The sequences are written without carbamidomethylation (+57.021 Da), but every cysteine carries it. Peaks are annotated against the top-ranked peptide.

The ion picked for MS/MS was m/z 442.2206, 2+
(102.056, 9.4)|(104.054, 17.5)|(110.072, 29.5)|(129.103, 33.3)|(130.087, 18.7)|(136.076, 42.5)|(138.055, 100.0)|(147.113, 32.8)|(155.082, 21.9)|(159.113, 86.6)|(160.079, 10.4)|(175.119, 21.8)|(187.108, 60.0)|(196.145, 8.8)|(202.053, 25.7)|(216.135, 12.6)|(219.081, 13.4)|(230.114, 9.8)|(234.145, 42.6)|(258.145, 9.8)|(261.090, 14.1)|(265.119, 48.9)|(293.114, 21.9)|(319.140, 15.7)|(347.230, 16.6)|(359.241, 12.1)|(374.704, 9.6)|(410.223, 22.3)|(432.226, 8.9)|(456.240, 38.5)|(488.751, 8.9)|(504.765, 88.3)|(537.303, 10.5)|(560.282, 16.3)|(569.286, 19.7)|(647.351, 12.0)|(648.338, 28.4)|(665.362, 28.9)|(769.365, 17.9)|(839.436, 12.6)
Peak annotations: 147.113 y1 +K, 234.145 y2 +S, 347.230 y3 +I, 537.303 y4 +W[Trp->Kynurenin], 665.362 y5 +Q, 219.081 b2 +AM[Oxidation], 129.103 y1-H2O, 130.087 y1-NH3, 216.135 y2-H2O, 647.351 y5-H2O, 648.338 y5-NH3, 155.082 b2-CH4SO, 319.140 a3, 410.223 precursor-CH4SO^2, 432.226 int(QW[Trp->Kynurenin]I), 104.054 imm M
First choice: AM[Oxidation]QW[Trp->Kynurenin]ISK
Confidence: 90%
Modified residues: oxidation on M2 and oxidation to kynurenine on W4 | Molecular formula: C38H62N10O12S | Mass error: -0.3 ppm | Bond coverage: 5 of 6 | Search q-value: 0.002 | Observed mass: 882.427 Da

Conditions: Sample details: organism: Gallus gallus; fraction: high-pH fraction 7. Peptides were generated by digestion with trypsin. Peptides were fragmented with HCD and the spectra were recorded on Q Exactive.